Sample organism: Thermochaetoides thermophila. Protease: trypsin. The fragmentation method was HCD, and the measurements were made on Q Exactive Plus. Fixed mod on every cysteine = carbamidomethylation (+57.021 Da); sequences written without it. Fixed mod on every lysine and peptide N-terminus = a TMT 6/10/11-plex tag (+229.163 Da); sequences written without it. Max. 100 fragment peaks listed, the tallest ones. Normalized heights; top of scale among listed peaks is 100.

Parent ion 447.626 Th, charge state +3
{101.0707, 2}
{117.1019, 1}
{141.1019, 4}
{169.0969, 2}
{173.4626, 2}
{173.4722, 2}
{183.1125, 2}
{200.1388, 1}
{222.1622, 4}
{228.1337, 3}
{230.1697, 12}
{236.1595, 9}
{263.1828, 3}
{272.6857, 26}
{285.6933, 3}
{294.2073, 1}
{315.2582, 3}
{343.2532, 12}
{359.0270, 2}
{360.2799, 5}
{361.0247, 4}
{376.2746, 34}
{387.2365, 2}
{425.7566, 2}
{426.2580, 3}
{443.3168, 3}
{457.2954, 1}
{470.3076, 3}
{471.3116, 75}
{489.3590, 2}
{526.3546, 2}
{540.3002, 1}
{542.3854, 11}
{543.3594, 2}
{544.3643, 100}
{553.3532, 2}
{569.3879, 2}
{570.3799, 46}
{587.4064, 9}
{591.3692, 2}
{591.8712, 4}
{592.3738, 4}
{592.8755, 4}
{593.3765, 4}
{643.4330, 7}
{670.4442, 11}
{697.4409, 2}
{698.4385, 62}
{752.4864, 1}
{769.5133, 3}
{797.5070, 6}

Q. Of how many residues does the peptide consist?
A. 8 amino acid residues.

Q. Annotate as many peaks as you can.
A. 376.2746 is y1, 544.3643 is y3, 272.6857 is y3^2, 643.4330 is y4, 343.2532 is b1, 471.3116 is b2, 570.3799 is b3, 698.4385 is b4, 797.5070 is b5, 526.3546 is y3-18, 553.3532 is b3-17, 315.2582 is a1, 443.3168 is a2, 542.3854 is a3, 670.4442 is a4, 769.5133 is a5, 141.1019 is int. PA-28, 169.0969 is int. PA, 200.1388 is int. QV-28, 228.1337 is int. QV, 101.0707 is imm(Q), 230.1697 is whole tag

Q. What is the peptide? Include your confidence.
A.
1. LQVQVPAK | confident

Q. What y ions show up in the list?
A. y1, y3 and y4.

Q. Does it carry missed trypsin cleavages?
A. No.